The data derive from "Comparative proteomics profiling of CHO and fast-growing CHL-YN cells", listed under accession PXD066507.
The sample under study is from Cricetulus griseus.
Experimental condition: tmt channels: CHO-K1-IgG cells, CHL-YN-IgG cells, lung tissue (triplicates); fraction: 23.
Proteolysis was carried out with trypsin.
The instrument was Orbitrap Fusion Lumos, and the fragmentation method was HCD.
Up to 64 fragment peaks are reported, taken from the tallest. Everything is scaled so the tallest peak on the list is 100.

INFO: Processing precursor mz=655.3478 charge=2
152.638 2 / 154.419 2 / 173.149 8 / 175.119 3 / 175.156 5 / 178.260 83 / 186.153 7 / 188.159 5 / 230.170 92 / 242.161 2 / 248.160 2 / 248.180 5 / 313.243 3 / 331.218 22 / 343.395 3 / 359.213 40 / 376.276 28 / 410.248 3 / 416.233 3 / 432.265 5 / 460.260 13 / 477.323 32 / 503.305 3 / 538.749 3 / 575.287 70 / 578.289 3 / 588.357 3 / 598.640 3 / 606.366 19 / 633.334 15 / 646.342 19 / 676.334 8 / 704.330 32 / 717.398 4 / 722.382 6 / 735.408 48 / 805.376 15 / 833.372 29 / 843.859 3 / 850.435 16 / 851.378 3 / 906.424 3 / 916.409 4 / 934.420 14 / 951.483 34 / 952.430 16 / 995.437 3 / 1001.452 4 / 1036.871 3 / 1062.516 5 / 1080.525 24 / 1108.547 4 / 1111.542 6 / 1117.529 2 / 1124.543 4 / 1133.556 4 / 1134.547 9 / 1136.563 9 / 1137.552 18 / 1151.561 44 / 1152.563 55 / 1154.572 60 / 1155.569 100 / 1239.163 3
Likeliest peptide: [TMT6plex]-ETDEETK[TMT6plex] (prob. 99%)
Modifications: a TMT 6/10/11-plex tag on the N-terminus and a TMT 6/10/11-plex tag on K7
Mass error: -0.3 ppm
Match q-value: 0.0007
Protein: DNA-directed RNA polymerase III subunit RPC4 (Polr3d, G3GUY1)
Residues: 146-152
Precursor neutral mass: 1308.681 Da
Residues whose order the peaks leave open: none
What each peak is:
  230.170 tag ion
  331.218 a1
  359.213 b1
  376.276 y1
  432.265 a2
  460.260 b2
  477.323 y2
  575.287 b3
  588.357 y3-H2O
  606.366 y3
  646.342 precursor-H2O++
  676.334 a4
  704.330 b4
  717.398 y4-H2O
  735.408 y4
  805.376 a5
  833.372 b5
  850.435 y5
  906.424 a6
  916.409 b6-H2O
  934.420 b6
  951.483 y6